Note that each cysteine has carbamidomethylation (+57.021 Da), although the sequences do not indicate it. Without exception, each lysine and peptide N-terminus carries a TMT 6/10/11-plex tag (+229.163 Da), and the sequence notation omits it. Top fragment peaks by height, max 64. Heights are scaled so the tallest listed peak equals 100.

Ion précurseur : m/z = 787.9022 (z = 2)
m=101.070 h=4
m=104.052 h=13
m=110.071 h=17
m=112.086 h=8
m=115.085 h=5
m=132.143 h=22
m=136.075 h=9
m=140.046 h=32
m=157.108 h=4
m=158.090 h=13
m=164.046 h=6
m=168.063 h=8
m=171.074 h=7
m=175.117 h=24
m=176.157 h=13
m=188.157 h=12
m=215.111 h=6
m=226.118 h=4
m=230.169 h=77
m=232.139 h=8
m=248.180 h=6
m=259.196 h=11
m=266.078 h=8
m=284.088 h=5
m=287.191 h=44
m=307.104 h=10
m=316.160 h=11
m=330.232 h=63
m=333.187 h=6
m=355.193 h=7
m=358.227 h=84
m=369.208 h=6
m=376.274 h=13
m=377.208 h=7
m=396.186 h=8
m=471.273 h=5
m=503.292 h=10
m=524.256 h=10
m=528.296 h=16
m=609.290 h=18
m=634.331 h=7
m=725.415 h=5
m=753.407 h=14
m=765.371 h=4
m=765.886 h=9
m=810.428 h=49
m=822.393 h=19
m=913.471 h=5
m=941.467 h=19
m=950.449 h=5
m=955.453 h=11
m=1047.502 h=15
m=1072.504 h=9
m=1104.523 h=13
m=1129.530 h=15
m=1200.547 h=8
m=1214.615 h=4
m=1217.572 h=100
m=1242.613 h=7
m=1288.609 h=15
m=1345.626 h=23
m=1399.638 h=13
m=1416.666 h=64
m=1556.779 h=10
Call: GAP[+15.9949]GPQGMMGLTGR (confidence 99%)
Modified residues: oxidation on P3; Calculated monoisotopic mass: 1573.7908 Da; Intensity explained: 71%; Bond coverage: 13 of 13; Source protein: Uncharacterized protein (NEMVEDRAFT_v1g205488, A7S1U6); Observed mass: 1573.790 Da
Assignments: 1217.572 (y12), 358.227 (b2), 230.169 (intact tag), 330.232 (a2), 810.428 (b7), 287.191 (b1), 175.117 (y1), 822.393 (y8), 941.467 (b8), 609.290 (y12²⁺), 528.296 (b4), 1047.502 (y10), 1288.609 (y13), 1129.530 (b10), 753.407 (b6), 1104.523 (y11), 104.052 (imm M), 158.090 (y1-NH3), 259.196 (a1), 316.160 (y3-NH3), 503.292 (y5), 524.256 (y10²⁺), 1072.504 (b9), 1200.547 (y12-NH3), 112.086 (imm R-NH3), 232.139 (y2), 396.186 (int(P[+15.9949]GPQ)), 1242.613 (b11), 634.331 (y6), 171.074 (int(P[+15.9949]G)), 215.111 (y2-NH3), 333.187 (y3), 913.471 (a8), 471.273 (b3), 725.415 (a6), 950.449 (y9), 1214.615 (a11), 226.118 (int(PQ)), 157.108 (y1-H2O), 101.070 (imm Q), 765.371 (y7)

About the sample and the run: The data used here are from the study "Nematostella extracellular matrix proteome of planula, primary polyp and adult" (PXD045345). The sample material stems from Nematostella vectensis. Recorded for this sample: material: decellularized mesoglea (extracellular matrix). Enzyme used for proteolysis: trypsin. The experiment used Q Exactive as its mass spectrometer.